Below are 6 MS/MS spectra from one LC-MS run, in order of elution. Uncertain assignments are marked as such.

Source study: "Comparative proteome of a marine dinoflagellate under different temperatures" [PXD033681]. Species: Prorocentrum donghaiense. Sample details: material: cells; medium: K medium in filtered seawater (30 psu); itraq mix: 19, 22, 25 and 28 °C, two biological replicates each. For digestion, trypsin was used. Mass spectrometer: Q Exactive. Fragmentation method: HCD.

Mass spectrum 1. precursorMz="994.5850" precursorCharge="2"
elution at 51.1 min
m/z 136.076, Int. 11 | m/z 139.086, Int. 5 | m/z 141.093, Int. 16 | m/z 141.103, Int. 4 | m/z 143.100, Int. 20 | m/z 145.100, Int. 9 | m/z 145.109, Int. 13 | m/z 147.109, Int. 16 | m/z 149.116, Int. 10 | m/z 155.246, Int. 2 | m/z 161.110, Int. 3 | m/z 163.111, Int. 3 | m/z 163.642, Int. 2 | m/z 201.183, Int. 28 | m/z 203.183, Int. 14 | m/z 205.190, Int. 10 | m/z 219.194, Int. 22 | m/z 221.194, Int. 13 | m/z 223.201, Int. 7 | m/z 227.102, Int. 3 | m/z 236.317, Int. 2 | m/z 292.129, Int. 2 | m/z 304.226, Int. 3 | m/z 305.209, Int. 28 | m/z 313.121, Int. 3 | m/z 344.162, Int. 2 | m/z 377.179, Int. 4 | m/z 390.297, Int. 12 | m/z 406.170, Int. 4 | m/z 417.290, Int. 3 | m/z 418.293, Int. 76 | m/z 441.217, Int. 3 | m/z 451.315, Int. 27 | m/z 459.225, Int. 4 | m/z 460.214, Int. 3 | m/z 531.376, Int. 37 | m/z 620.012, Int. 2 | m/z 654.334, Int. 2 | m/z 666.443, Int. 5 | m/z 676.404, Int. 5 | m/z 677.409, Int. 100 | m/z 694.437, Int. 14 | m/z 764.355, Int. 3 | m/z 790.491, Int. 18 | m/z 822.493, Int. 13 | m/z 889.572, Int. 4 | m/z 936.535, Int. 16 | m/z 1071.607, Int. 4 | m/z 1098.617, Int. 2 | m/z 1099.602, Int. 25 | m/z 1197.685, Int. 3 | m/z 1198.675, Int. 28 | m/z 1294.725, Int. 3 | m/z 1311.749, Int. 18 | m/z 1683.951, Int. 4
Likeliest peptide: [iTRAQ8plex]-ILYQNYVIPEK[iTRAQ8plex]
Posterior probability: 99%
Chemical formula: C80[13C]14H150N20[15N]2O24 | Measured neutral mass: 1987.155 Da | Order not fixed by the main ion series: P9-E10
Peak assignments:
136.076 → Imm-Y
227.102 → internal PE
292.129 → internal YQ
305.209 → whole tag
377.179 → internal NYV
390.297 → a1
406.170 → internal YQN
418.293 → b1
451.315 → y1
531.376 → b2
666.443 → a3
677.409 → y3
694.437 → b3
790.491 → y4
822.493 → b4
936.535 → b5
1071.607 → a6
1099.602 → b6
1198.675 → b7
1294.725 → y8
1311.749 → b8

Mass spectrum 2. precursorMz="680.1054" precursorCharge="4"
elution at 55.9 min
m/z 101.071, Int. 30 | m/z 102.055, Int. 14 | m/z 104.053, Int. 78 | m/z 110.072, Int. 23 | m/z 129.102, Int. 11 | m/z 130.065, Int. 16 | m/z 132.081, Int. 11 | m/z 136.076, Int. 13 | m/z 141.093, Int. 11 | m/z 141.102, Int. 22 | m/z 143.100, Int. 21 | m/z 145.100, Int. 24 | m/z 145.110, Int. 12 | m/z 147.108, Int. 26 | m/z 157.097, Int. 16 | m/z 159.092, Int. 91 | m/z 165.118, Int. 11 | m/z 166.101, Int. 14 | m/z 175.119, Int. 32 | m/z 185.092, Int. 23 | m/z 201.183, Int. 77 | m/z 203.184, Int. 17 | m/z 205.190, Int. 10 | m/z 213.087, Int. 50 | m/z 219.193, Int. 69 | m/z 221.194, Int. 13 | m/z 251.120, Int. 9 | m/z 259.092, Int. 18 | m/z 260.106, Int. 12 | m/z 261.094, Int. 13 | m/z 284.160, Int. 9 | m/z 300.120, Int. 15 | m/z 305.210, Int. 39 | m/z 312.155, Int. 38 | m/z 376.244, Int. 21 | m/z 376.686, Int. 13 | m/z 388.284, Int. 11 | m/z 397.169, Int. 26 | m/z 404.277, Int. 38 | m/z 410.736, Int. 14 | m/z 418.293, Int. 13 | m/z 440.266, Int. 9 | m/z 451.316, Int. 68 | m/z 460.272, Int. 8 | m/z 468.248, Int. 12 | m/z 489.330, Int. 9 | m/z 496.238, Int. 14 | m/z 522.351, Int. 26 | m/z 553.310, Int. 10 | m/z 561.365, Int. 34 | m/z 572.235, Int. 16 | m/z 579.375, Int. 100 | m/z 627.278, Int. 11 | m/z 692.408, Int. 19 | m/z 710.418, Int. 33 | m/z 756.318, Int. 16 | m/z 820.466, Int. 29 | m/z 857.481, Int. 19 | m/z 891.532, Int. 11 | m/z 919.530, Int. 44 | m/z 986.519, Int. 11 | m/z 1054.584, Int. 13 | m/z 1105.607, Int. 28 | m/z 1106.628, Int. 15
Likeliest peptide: K[iTRAQ8plex]AGMQVWPSPDVMEFMGAK[iTRAQ8plex]
Posterior probability: 98%
Chemical formula: C108[13C]14H193N29[15N]2O32S3 | Measured neutral mass: 2716.392 Da | Order not fixed by the main ion series: K1-G3, P8-M13
Peak assignments:
101.071 → Imm-Q
102.055 → Imm-E
104.053 → Imm-M
159.092 → Imm-W
260.106 → internal AGM
300.120 → internal SPD
305.210 → whole tag
312.155 → internal PDV
397.169 → internal PSPD
410.736 → b5(2+)
451.316 → y1
460.272 → b6(2+)
496.238 → internal PSPDV
522.351 → y2
553.310 → b7(2+)
561.365 → b3
572.235 → internal PDVME
579.375 → y3
627.278 → internal PSPDVM
692.408 → b4
710.418 → y4
820.466 → b5
857.481 → y5
891.532 → a6
919.530 → b6
986.519 → y6
1105.607 → b7

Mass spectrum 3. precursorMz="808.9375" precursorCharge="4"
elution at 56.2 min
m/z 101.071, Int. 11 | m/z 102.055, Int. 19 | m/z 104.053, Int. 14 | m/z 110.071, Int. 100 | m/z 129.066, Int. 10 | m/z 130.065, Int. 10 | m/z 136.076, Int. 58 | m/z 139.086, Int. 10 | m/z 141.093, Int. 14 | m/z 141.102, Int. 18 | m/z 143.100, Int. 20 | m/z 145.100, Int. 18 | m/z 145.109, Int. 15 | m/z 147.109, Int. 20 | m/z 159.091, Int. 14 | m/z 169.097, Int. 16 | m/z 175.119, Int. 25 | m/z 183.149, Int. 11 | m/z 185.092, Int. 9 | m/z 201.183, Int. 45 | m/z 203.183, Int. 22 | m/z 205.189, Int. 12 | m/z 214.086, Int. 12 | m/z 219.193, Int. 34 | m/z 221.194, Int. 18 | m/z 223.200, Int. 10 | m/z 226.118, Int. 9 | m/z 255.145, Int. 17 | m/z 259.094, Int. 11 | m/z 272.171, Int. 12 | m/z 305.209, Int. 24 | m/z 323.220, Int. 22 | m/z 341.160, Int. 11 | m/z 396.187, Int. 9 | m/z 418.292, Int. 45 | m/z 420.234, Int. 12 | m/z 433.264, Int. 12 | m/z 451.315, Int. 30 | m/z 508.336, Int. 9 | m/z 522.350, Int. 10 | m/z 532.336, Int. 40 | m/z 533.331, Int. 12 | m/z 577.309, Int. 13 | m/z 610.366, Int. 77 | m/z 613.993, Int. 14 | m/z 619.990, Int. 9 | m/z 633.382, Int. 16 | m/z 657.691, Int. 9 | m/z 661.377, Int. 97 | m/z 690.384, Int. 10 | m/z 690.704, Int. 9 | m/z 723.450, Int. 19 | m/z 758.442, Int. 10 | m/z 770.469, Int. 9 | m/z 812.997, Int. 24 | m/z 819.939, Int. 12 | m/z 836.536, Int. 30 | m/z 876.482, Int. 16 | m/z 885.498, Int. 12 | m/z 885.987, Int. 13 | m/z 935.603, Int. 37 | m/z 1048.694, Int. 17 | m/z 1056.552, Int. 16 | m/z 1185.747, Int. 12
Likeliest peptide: [iTRAQ8plex]-VN[Deamidated]EPPVNFM[Oxidation]EEPLTGAHLVLIPAGLPR isolated at M+1
Posterior probability: 45%
Not ruled out: [iTRAQ8plex]-VNEPPVN[Deamidated]FM[Oxidation]EEPLTGAHLVLIPAGLPR isolated at M+1 (confidence 40%)
Measured neutral mass: 3231.721 Da (M+1 peak)
Peak assignments (first sequence):
102.055 → Imm-E
104.053 → Imm-M
110.071 → Imm-H
175.119 → y1
226.118 → internal PAG
255.145 → y2-NH3
272.171 → y2
577.309 → internal PLTGAH
610.366 → y6
723.450 → y7
812.997 → y16(2+)
836.536 → y8
935.603 → y9
1048.694 → y10
1185.747 → y11

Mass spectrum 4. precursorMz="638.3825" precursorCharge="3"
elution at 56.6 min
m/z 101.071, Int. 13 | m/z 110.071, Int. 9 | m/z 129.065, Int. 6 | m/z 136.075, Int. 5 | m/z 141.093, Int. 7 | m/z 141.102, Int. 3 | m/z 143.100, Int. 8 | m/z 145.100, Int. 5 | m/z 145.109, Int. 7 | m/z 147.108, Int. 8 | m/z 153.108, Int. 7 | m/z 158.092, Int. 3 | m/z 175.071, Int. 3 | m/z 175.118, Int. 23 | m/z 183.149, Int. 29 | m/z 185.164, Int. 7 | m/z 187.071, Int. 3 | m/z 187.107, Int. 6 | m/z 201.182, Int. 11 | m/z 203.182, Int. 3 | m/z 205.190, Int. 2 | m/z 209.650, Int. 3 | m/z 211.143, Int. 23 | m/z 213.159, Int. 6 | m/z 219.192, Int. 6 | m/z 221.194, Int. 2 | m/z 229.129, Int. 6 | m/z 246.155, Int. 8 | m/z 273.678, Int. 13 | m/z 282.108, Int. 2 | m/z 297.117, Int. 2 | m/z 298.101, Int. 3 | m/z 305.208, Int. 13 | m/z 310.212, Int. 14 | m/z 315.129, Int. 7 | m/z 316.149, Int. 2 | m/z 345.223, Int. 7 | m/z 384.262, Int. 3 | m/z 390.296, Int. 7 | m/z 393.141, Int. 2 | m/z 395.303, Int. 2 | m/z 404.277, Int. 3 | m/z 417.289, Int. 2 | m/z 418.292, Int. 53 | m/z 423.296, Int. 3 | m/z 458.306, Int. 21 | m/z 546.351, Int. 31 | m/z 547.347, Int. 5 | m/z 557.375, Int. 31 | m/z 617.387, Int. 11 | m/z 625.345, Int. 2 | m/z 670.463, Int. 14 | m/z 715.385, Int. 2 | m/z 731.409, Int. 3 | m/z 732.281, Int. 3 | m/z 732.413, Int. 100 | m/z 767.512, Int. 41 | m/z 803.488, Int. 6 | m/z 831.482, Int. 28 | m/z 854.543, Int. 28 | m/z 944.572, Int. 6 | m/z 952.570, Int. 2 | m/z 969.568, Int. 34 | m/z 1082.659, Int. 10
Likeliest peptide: [iTRAQ8plex]-LQADVLN[Deamidated]SPLVLVAR
Posterior probability: 90%
Chemical formula: C79[13C]7H149N22[15N]O25 | Measured neutral mass: 1912.126 Da | Order not fixed by the main ion series: none
Peak assignments:
101.071 → Imm-Q
158.092 → y1-NH3
175.118 → y1
183.149 → internal PL-CO
185.164 → internal VL-CO
187.071 → internal AD
211.143 → internal PL
213.159 → internal VL
229.129 → y2-NH3
246.155 → y2
310.212 → internal PLV
315.129 → internal QAD
316.149 → internal LN[Deamidated]S
345.223 → y3
384.262 → y7(2+)
390.296 → a1
418.292 → b1
423.296 → internal PLVL
458.306 → y4
546.351 → b2
557.375 → y5
617.387 → b3
670.463 → y6
715.385 → b4-NH3
732.413 → b4
767.512 → y7
803.488 → a5
831.482 → b5
854.543 → y8
944.572 → b6
969.568 → y9
1082.659 → y10

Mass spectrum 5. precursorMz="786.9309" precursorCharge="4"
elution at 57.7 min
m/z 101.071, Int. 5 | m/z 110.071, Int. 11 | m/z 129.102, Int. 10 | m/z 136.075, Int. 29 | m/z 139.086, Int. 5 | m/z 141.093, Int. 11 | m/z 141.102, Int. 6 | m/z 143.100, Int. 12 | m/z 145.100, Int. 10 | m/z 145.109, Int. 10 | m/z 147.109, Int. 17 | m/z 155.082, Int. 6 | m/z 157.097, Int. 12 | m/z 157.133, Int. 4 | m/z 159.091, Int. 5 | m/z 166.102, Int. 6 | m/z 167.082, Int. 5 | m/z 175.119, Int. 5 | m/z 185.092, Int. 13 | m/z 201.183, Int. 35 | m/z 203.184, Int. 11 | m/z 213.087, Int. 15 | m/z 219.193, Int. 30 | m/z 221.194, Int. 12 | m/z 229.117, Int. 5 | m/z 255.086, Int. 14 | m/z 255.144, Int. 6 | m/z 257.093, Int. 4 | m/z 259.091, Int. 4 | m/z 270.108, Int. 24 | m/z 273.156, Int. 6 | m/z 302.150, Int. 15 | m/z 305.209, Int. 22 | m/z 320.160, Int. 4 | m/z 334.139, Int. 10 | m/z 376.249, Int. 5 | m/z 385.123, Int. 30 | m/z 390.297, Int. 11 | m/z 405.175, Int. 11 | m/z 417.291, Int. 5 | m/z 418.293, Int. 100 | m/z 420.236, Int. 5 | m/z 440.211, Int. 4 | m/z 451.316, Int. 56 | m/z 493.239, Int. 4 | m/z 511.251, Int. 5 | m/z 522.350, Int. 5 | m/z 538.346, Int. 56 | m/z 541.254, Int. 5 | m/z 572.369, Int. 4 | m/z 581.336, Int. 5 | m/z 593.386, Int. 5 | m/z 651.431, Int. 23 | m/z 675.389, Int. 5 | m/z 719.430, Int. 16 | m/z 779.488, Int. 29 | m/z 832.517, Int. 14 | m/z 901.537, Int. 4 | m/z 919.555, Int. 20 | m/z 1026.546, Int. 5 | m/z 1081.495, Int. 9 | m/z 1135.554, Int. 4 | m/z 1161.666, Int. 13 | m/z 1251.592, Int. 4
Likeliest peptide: [iTRAQ8plex]-LPGFLSPSYGVEFADVPN[Deamidated]GLGALSK[iTRAQ8plex]
Posterior probability: 90%
Chemical formula: C132[13C]14H226N32[15N]2O42 | Measured neutral mass: 3143.694 Da | Order not fixed by the main ion series: P2-G3, P7-V16, P17-L20, G21-A22
Peak assignments:
129.102 → internal GV-CO
136.075 → Imm-Y
155.082 → internal PG
157.097 → internal GV
167.082 → internal SP-H2O
185.092 → internal SP
213.087 → internal PN[Deamidated]
229.117 → internal VE
270.108 → internal PN[Deamidated]G
302.150 → internal PGF
305.209 → whole tag
320.160 → internal YGV
334.139 → internal FAD
390.297 → a1
405.175 → internal PSYG
418.293 → b1
440.211 → internal PN[Deamidated]GLG
451.316 → y1
511.251 → internal PN[Deamidated]GLGA
538.346 → y2
572.369 → b3
581.336 → y9(2+)
651.431 → y3
719.430 → b4
779.488 → y5
832.517 → b5
901.537 → b6-H2O
919.555 → b6
1161.666 → y9

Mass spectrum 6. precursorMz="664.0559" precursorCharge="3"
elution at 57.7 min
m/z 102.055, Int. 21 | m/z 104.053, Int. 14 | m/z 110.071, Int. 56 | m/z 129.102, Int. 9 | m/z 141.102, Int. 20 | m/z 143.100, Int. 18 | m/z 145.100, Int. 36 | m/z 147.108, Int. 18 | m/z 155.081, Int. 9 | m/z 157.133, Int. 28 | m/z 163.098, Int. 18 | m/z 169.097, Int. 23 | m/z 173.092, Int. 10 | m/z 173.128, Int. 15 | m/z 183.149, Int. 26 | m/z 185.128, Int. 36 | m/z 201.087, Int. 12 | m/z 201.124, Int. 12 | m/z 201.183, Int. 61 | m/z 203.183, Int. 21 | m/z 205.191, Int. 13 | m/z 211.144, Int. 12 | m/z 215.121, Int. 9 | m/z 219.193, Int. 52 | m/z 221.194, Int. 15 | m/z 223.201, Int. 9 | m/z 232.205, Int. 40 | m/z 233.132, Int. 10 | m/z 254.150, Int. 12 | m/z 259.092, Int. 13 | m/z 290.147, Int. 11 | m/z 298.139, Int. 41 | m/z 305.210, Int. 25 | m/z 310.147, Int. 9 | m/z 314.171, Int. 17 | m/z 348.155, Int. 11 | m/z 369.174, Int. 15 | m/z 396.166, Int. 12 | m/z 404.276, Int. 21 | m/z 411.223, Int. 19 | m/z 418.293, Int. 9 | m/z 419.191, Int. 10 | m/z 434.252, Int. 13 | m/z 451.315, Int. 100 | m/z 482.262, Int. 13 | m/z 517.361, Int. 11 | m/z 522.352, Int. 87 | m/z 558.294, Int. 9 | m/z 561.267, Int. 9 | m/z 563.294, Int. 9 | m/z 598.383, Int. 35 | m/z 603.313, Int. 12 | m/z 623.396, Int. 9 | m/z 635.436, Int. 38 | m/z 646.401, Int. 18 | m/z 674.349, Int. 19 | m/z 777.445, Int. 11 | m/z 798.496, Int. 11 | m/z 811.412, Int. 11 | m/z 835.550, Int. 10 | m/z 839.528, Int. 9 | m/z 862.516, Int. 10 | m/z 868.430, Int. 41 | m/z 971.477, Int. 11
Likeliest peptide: [iTRAQ8plex]-EETFGPILSIFK[iTRAQ8plex] isolated at M+1
Posterior probability: 95%
Chemical formula: C80[13C]14H149N19[15N]2O25 | Measured neutral mass: 1989.146 Da (M+1 peak) | Order not fixed by the main ion series: T3-F4, P6-L8, S9-I10
Peak assignments:
102.055 → Imm-E
305.210 → whole tag
434.252 → b1
451.315 → y1
563.294 → b2
598.383 → y2
798.496 → y4
811.412 → b4
868.430 → b5